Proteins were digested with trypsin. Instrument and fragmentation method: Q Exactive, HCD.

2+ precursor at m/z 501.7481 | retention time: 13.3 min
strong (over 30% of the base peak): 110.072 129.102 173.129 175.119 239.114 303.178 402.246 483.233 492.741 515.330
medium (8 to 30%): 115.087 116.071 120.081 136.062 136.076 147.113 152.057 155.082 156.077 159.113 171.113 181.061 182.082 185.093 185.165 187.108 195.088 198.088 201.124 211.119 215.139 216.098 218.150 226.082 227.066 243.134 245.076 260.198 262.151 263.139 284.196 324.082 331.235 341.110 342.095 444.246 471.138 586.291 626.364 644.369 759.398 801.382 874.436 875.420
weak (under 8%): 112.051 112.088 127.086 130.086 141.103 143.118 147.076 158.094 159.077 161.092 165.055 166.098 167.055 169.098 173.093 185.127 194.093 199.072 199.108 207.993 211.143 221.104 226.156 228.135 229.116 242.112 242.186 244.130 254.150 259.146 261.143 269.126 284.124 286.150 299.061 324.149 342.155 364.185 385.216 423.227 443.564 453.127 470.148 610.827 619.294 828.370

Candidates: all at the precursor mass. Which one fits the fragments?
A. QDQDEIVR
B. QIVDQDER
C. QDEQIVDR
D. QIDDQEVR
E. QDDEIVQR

(E)
Match counts for b and y ions: 4 for A, 3 for B, 4 for C, 3 for D and 8 for E.

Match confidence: confident
Fragment matches: 175.119: y1 | 303.178: y2 | 402.246: y3 | 515.330: y4 | 644.369: y5 | 759.398: y6 | 874.436: y7 | 828.370: b7 | 158.094: y1-NH3 | 286.150: y2-NH3 | 385.216: y3-NH3 | 626.364: y5-H2O | 226.082: b2-H2O | 227.066: b2-NH3 | 341.110: b3-H2O | 342.095: b3-NH3 | 470.148: b4-H2O | 471.138: b4-NH3 | 216.098: a2 | 492.741: precursor-H2O^2+ | 112.088: R-NH3 immonium